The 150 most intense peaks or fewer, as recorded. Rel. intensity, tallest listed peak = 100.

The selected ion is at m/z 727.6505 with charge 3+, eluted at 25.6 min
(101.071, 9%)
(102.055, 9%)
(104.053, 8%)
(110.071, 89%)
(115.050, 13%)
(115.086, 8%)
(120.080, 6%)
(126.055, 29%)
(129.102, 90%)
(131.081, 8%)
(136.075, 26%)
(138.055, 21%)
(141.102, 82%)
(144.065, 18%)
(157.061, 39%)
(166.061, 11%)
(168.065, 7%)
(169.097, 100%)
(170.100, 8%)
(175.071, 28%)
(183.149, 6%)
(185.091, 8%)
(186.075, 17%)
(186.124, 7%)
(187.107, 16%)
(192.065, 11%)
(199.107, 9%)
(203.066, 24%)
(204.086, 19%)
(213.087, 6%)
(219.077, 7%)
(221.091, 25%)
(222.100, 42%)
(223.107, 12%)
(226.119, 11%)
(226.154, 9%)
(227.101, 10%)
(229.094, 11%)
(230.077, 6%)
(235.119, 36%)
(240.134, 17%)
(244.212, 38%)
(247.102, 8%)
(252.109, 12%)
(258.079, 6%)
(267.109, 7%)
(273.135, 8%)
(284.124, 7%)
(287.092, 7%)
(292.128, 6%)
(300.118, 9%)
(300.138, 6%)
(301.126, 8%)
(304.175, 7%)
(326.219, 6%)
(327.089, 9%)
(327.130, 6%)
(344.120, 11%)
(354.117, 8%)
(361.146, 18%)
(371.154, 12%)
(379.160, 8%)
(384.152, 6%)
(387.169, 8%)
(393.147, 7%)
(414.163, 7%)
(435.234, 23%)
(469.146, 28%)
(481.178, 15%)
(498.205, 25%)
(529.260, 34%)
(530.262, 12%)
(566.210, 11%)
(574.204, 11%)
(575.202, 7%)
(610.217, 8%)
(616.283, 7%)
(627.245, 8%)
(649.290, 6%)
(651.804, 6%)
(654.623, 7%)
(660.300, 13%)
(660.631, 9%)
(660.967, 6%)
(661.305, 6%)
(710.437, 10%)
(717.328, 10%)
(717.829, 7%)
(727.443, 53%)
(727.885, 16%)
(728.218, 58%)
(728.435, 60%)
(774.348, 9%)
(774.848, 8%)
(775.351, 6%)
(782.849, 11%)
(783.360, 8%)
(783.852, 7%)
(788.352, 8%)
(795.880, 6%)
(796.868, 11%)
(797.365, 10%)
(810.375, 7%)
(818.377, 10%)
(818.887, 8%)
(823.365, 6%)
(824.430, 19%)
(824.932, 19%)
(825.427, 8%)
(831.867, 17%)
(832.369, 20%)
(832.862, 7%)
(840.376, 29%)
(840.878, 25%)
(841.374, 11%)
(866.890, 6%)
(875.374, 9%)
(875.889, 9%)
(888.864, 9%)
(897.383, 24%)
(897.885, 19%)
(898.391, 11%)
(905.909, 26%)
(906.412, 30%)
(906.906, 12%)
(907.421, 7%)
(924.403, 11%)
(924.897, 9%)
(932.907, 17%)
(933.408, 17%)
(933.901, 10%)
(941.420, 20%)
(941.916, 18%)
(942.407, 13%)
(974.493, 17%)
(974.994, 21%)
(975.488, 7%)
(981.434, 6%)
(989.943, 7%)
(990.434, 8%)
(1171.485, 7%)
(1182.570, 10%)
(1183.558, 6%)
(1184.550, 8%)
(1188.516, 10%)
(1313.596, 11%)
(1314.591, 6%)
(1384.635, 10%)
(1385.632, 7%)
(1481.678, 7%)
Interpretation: SDPAMSYQIGRNAYEHNNN
Match probability: 0.99
PTMs: none; Bonds covered: 10 of 18; Order taken from the database: S1-D2, Y7-I9, G10-Y14
Labelled peaks: 101.071: imm Q, 102.055: imm E, 104.053: imm M, 110.071: imm H, 115.050: y1-H2O, 136.075: imm Y, 175.071: a2, 203.066: b2, 229.094: y2-H2O, 230.077: y2-NH3, 247.102: y2, 284.124: int DPA, 300.118: b3, 300.138: int PAM, 344.120: y3-NH3, 361.146: y3, 371.154: b4, 379.160: int SYQ, 387.169: int PAMS, 481.178: y4-NH3, 498.205: y4, 610.217: y5-NH3, 627.245: y5, 651.804: b12-H2O^2, 660.300: y17^3, 660.631: y17^3 M+1, 660.967: y17^3 M+2, 661.305: y17^3 M+3, 788.352: y13-NH3^2, 796.868: y13^2, 797.365: y13^2 M+1, 831.867: y14-NH3^2, 832.369: y14-NH3^2 M+1, 840.376: y14^2, 840.878: y14^2 M+1, 841.374: y14^2 M+2, 897.383: y15-NH3^2, 897.885: y15-NH3^2 M+1, 898.391: y15-NH3^2 M+2, 905.909: y15^2, 906.412: y15^2 M+1, 932.907: y16-NH3^2, 933.408: y16-NH3^2 M+1, 941.420: y16^2, 941.916: y16^2 M+1, 981.434: y17-NH3^2, 989.943: y17^2, 1171.485: y10-NH3, 1188.516: y10

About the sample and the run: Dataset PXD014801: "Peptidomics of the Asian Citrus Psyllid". This one is from Diaphorina citri. The spectra come from peptides that were not subjected to protease digestion. The spectra were recorded on Orbitrap Fusion Lumos.